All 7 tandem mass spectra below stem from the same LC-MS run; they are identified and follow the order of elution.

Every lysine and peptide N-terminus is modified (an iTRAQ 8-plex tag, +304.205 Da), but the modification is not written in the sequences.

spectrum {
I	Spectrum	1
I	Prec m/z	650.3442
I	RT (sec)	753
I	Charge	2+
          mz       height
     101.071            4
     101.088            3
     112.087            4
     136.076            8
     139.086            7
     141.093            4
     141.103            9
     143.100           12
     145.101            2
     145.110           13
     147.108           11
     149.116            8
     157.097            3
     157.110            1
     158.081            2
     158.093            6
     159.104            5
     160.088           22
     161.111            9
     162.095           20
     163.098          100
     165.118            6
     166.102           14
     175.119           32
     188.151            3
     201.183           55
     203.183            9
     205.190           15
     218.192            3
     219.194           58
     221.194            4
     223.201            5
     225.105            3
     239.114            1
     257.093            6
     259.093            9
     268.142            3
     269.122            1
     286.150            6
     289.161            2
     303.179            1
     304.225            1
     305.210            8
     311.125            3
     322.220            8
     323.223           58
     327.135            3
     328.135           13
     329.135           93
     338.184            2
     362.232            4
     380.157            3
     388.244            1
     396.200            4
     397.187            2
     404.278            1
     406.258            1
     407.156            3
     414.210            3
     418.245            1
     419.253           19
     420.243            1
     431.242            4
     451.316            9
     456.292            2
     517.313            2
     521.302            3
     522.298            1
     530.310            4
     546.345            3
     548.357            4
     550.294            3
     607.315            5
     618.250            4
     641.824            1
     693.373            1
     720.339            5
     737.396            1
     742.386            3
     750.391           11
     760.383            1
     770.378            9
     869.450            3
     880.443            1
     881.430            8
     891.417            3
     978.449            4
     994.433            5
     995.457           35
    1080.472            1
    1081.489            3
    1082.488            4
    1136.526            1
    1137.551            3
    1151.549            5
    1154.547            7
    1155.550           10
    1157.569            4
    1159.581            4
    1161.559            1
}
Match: NMGYVQQR
Reliability: probable
Modifications: only the fixed ones; Molecular formula: C48[13C]7H90N17[15N]O16S; Organism: Acanthochromis polyacanthus; Neutral mass: 1298.674 Da
Peak labels: Imm-Q 101.071 | Imm-R-NH3 112.087 | Imm-Y 136.076 | y1-H2O 157.110 | y1-NH3 158.093 | y1 175.119 | y2-NH3 286.150 | y2 303.179 | y3-NH3 414.210 | b1 419.253 | y3 431.242 | a2 522.298 | y4 530.310 | b2 550.294 | b3 607.315 | prec-NH3^2+ 641.824 | y5 693.373 | a4 742.386 | y6 750.391 | b4 770.378 | b5 869.450 | y7 881.430

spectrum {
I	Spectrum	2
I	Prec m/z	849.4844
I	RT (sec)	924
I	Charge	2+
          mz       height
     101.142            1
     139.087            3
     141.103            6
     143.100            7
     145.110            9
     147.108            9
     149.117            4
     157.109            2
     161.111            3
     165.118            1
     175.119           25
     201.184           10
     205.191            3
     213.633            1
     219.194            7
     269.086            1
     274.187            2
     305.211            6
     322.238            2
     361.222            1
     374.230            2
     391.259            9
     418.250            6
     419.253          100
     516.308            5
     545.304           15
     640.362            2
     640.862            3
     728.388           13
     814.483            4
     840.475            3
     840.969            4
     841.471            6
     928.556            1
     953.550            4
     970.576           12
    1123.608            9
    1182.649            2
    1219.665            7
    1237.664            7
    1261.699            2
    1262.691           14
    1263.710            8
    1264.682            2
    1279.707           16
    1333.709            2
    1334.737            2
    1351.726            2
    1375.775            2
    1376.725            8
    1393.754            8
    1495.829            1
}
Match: NPPDIVGRPSSVR
Reliability: confident
Modifications: only the fixed ones; Molecular formula: C66[13C]7H124N23[15N]O22; Neutral mass: 1696.954 Da
Peak labels: y1-H2O 157.109 | y1 175.119 | y2 274.187 | tag ion 305.211 | y3 361.222 | a1 391.259 | b1 419.253 | b2 516.308 | y5 545.304 | y12^2+ 640.362 | y12^2+ iso1 640.862 | b4 728.388 | prec-H2O^2+ 840.475 | prec-NH3^2+ 840.969 | b5 841.471 | y9-NH3 953.550 | y9 970.576 | y11 1182.649 | y12-H2O 1261.699 | y12-NH3 1262.691 | y12 1279.707

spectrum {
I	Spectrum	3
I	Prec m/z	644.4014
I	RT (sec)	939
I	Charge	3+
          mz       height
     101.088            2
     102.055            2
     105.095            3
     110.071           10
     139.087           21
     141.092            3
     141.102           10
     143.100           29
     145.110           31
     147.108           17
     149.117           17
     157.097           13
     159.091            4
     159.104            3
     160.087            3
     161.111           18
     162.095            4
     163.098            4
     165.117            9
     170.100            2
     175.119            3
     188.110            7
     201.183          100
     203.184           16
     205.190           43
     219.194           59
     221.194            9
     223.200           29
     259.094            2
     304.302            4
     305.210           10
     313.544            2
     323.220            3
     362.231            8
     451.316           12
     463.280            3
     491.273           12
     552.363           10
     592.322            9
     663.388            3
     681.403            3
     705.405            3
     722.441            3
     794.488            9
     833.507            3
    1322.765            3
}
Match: GETIKLETK
Reliability: probable
Modifications: only the fixed ones; Molecular formula: C65[13C]21H151N20[15N]3O25; Neutral mass: 1930.182 Da
Peak labels: Imm-E 102.055 | tag ion 305.210 | b1 362.231 | y1 451.316 | a2 463.280 | b2 491.273 | y2 552.363 | b3 592.322 | y3-H2O 663.388 | y3 681.403 | b4 705.405 | y4 794.488

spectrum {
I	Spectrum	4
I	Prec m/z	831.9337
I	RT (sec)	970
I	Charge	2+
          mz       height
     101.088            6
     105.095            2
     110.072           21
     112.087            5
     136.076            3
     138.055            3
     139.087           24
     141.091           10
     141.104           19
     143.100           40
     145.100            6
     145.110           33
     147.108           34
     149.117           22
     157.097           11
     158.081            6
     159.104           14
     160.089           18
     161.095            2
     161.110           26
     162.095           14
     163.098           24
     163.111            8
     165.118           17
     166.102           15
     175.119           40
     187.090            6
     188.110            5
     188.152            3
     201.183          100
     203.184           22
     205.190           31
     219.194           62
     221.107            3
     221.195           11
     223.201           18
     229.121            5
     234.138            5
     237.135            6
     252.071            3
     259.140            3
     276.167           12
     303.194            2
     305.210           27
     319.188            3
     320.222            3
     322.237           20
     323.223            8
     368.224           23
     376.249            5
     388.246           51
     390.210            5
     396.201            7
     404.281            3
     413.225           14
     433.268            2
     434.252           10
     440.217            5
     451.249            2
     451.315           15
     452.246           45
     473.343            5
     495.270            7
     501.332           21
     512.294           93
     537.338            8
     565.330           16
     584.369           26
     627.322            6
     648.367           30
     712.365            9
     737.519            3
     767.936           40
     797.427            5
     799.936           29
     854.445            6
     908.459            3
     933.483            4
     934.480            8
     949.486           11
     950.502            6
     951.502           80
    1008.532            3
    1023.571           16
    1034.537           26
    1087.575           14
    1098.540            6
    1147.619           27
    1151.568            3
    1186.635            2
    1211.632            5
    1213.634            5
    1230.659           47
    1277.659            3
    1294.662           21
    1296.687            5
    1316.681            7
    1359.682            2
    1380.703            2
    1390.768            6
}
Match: M[+15.9949]LM[+15.9949]PGGIDVHTR
Reliability: confident
Modifications: oxidation on M1 and oxidation on M3; Molecular formula: C63[13C]7H119N20[15N]O21S2; Neutral mass: 1661.853 Da
Peak labels: Imm-H 110.072 | Imm-R-NH3 112.087 | y1 175.119 | y2-NH3 259.140 | y2 276.167 | y7-H2O^2+ 390.210 | y3-NH3 396.201 | y3 413.225 | int. PGGID 440.217 | b1 452.246 | y4-NH3 495.270 | b2-CH4SO 501.332 | y4 512.294 | a2 537.338 | b2 565.330 | y5 627.322 | b3-CH4SO 648.367 | b3 712.365 | y7 797.427 | prec-CH4SO^2+ 799.936 | y8 854.445 | y9-H2O 933.483 | y9-NH3 934.480 | y9 951.502 | y10-CH4SO 1034.537 | b8-CH4SO 1087.575 | y10 1098.540 | y11-CH4SO 1147.619 | b8 1151.568 | y11 1211.632

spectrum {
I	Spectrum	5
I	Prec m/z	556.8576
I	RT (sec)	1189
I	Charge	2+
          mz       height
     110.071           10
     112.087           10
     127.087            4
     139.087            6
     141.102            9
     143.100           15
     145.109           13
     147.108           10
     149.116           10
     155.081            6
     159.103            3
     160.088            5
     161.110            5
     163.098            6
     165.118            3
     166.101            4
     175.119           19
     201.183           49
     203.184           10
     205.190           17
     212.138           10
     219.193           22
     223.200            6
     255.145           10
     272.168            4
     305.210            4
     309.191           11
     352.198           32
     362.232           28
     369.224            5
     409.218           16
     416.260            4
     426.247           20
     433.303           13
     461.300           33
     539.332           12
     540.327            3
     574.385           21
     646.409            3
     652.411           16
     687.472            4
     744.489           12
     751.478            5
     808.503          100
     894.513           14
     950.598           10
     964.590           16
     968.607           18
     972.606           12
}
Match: GVILGPPR
Reliability: confident
Modifications: only the fixed ones; Molecular formula: C44[13C]7H89N14[15N]O12; Neutral mass: 1111.701 Da
Peak labels: Imm-R-NH3 112.087 | y1 175.119 | y2-NH3 255.145 | y2 272.168 | tag ion 305.210 | y3-NH3 352.198 | b1 362.232 | y3 369.224 | y4-NH3 409.218 | y4 426.247 | a2 433.303 | b2 461.300 | y5 539.332 | b3 574.385 | y6 652.411 | b4 687.472 | b5 744.489 | y7 751.478

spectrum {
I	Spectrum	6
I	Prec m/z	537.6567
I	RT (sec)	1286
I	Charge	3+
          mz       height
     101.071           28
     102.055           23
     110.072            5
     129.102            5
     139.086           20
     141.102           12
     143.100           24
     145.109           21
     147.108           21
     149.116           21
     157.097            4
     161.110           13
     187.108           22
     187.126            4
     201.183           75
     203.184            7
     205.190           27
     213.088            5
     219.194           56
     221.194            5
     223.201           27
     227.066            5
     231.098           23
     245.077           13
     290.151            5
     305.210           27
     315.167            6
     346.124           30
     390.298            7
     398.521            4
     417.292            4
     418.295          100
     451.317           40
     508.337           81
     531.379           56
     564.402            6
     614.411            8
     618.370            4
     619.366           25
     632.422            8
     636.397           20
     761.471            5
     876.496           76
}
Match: LITEDVQGK
Reliability: confident
Modifications: only the fixed ones; Molecular formula: C57[13C]14H123N17[15N]2O22; Organism: Acanthochromis polyacanthus; Neutral mass: 1609.948 Da
Peak labels: Imm-Q 101.071 | Imm-E 102.055 | int. TE-H2O 213.088 | int. ED-H2O 227.066 | int. TE 231.098 | int. ED 245.077 | tag ion 305.210 | int. TED 346.124 | a1 390.298 | b1 418.295 | y1 451.317 | y2 508.337 | b2 531.379 | b3-H2O 614.411 | y3-NH3 619.366 | b3 632.422 | y3 636.397 | b4 761.471 | b5 876.496

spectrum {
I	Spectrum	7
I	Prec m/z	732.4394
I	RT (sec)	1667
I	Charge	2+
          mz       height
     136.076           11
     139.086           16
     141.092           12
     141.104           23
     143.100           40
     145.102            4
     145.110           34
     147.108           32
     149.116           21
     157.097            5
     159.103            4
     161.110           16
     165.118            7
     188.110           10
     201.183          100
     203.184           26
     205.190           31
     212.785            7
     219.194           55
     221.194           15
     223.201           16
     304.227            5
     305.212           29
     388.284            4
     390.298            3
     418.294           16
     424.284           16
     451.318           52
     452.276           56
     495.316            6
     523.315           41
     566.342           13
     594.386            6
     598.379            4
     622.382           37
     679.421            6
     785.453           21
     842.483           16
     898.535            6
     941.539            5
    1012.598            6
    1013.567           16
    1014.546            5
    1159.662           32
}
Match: FAVYIDK
Reliability: confident
Modifications: only the fixed ones; Molecular formula: C56[13C]14H110N14[15N]2O17; Organism: Acanthochromis polyacanthus; Neutral mass: 1462.864 Da
Peak labels: Imm-Y 136.076 | tag ion 305.212 | a1 424.284 | y1 451.318 | b1 452.276 | a2 495.316 | b2 523.315 | y2 566.342 | a3 594.386 | b3 622.382 | y3 679.421 | b4 785.453 | y4 842.483 | b5 898.535 | y6 1012.598 | b6 1013.567

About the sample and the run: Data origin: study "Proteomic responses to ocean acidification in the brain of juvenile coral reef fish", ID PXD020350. This sample is of Acanthochromis polyacanthus origin. Whole brain proteins from AllPrep flow-through, acetone precipitated, urea lysis, trypsin digestion, Sep-Pak desalting, iTRAQ 8-plex labelling of pooled samples, SCX fractionation into 15 fractions, nanoLC-MS/MS on Q Exactive HF, positive mode, top-10 HCD, three technical replicates. Protein digestion was performed with trypsin. Mass spectrometer: Q Exactive HF.